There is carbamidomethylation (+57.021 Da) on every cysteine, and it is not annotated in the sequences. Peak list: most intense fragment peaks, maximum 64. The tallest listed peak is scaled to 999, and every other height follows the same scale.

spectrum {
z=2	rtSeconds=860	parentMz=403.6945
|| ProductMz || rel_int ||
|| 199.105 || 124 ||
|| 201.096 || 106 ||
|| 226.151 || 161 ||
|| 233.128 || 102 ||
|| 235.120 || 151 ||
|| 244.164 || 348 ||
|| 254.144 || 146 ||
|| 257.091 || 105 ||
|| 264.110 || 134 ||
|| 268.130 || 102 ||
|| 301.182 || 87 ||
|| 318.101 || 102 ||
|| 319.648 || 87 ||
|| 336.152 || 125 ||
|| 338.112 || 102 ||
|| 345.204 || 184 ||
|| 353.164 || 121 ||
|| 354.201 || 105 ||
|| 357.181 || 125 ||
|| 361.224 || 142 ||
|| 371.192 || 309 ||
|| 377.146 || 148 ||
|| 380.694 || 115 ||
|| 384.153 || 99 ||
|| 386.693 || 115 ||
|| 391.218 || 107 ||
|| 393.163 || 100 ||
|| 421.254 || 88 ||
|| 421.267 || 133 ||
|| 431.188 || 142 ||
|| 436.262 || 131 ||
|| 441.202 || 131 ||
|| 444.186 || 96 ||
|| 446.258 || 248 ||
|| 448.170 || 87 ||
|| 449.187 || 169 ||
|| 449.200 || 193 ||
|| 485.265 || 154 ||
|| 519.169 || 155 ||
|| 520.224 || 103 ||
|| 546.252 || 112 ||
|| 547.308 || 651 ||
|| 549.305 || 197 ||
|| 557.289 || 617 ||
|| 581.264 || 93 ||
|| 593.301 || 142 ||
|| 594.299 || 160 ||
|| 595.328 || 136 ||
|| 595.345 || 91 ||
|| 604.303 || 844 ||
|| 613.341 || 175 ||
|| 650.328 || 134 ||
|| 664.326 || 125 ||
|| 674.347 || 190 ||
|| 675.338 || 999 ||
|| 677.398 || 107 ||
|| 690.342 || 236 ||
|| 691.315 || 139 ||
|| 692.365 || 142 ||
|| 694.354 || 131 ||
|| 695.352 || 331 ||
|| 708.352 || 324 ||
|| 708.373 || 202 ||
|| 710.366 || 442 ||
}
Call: MAGADVSR (prob. 90%)
Modifications: none | Formula: C31H55N11O12S | Theoretical neutral mass: 805.3752 Da | Error: -1.0 ppm | Intensity explained: 16% | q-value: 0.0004 | Taxon: Caulobacter vibrioides | Precursor neutral mass: 805.374 Da | Order taken from the database: G3-D5, V6-R8
Matched peaks: 675.338 y7 | 604.303 y6 | 361.224 y3

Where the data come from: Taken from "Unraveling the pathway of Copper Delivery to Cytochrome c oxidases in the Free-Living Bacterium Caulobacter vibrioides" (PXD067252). Sample origin: Caulobacter vibrioides NA1000. Protein digestion was performed with trypsin. Measurements were performed with timsTOF Pro as the instrument.